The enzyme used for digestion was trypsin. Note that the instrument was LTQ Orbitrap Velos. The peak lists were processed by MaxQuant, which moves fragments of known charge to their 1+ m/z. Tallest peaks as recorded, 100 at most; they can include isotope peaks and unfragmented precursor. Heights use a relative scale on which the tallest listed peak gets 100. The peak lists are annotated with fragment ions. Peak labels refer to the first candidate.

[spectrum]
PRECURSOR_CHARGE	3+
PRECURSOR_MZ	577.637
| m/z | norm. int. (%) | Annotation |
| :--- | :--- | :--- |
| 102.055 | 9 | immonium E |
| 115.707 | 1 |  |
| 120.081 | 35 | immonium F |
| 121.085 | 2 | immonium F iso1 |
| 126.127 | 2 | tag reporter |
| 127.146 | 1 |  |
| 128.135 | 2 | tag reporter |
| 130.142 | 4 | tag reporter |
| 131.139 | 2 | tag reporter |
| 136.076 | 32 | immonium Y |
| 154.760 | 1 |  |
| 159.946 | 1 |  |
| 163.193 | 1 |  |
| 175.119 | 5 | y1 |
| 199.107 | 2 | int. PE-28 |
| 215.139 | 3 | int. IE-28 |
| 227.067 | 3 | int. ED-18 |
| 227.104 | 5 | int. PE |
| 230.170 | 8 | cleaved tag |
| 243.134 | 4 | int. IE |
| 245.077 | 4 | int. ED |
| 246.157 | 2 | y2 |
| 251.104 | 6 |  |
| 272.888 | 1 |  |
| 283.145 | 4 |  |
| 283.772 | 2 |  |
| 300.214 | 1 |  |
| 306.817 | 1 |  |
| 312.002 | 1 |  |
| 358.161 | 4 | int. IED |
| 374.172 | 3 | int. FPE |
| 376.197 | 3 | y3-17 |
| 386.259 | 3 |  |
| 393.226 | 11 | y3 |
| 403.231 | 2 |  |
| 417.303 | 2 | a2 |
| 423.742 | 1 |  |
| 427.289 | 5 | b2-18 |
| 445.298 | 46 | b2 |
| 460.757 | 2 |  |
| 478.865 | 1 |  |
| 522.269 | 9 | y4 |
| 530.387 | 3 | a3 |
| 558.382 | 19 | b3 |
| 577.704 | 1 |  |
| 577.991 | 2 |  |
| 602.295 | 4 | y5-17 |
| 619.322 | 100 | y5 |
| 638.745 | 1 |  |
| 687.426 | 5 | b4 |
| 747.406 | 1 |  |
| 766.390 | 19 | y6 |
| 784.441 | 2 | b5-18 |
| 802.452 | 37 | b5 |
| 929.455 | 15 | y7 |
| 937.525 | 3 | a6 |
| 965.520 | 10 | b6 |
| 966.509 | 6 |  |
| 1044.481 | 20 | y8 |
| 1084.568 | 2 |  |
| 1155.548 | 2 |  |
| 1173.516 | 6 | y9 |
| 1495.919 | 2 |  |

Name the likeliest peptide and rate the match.
SK(tmt)IEDYFPEFAR 0.99

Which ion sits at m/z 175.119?
The signal at m/z 175.119 is annotated y1: the last residue (R), charge 1+.